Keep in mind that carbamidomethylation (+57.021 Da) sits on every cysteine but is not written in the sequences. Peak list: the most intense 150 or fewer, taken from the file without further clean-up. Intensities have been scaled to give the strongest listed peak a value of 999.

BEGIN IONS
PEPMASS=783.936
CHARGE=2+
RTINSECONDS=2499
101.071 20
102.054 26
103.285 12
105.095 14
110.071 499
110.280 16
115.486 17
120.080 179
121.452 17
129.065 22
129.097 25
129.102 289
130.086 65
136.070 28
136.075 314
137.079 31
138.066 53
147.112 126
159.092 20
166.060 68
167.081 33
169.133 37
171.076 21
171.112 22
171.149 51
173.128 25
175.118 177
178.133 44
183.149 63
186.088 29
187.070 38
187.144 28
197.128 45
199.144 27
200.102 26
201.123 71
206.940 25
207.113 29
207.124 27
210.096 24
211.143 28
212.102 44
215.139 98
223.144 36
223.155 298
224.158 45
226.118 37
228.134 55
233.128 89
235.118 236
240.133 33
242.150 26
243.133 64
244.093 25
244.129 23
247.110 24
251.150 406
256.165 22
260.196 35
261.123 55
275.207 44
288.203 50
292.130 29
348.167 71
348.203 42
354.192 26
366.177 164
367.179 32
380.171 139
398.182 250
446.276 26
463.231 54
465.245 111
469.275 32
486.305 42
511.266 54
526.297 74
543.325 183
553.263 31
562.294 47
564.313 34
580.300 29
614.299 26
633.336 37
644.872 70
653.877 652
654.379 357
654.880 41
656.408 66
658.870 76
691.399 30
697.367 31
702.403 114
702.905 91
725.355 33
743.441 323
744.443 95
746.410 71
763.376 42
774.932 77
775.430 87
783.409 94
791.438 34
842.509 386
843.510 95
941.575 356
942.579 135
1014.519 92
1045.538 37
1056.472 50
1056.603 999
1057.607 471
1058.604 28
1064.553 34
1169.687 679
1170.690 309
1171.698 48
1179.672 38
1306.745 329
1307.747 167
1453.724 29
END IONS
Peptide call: YPHLDVVSLGPTIR
ID confidence: firm, 99%
Formula: C72H115N19O20
Calculated monoisotopic mass: 1565.8566 Da
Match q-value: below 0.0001
Precursor neutral mass: 1565.857 Da
Order taken from the database: P11-T12
Peak labels: 175.118 (y1) | 288.203 (y2) | 486.305 (y4) | 543.325 (y5) | 656.408 (y6) | 743.441 (y7) | 842.509 (y8) | 941.575 (y9) | 1056.603 (y10) | 1169.687 (y11) | 1306.745 (y12) | 653.877 (y12 2+) | 702.403 (y13 2+) | 261.123 (b2) | 398.182 (b3) | 511.266 (b4) | 725.355 (b6) | 469.275 (y4-NH3) | 526.297 (y5-NH3) | 644.872 (y12-H2O 2+) | 380.171 (b3-H2O) | 233.128 (a2) | 697.367 (a6) | 774.932 (prec-H2O 2+) | 171.112 (LG internal) | 171.149 (VV-CO internal) | 173.128 (SL-CO internal) | 187.144 (TI-CO internal) | 197.128 (TI-H2O internal) | 199.144 (VV internal) | 201.123 (SL internal) | 207.124 (PH-CO internal) | 215.139 (TI internal) | 223.155 (HL-CO internal) | 235.118 (PH internal) | 251.150 (HL internal) | 348.203 (PHL internal) | 366.177 (HLD internal) | 463.231 (PHLD internal) | 465.245 (HLDV internal) | 562.294 (PHLDV internal) | 110.071 (H immonium) | 136.075 (Y immonium) | 137.079 (Y immonium iso1) | 224.158 (HL-CO internal iso1) | 367.179 (HLD internal iso1) | 654.379 (y12 2+ iso1) | 654.880 (y12 2+ iso2) | 702.905 (y13 2+ iso1) | 744.443 (y7 iso1) | 775.430 (prec-H2O 2+ iso1) | 843.510 (y8 iso1) | 942.579 (y9 iso1) | 1057.607 (y10 iso1) | 1058.604 (y10 iso2) | 1170.690 (y11 iso1) | 1171.698 (y11 iso2) | 1307.747 (y12 iso1)

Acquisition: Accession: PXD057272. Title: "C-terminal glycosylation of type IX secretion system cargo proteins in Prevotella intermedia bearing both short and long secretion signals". The sample was prepared from Prevotella intermedia ATCC 25611 = DSM 20706. Sample conditions: strain: ATCC 25611; medium: brain-heart infusion and tryptic soy broth with hemin, vitamin K and cysteine; time: 24 h growth. The digestion used trypsin. MS instrument: Orbitrap Fusion Lumos.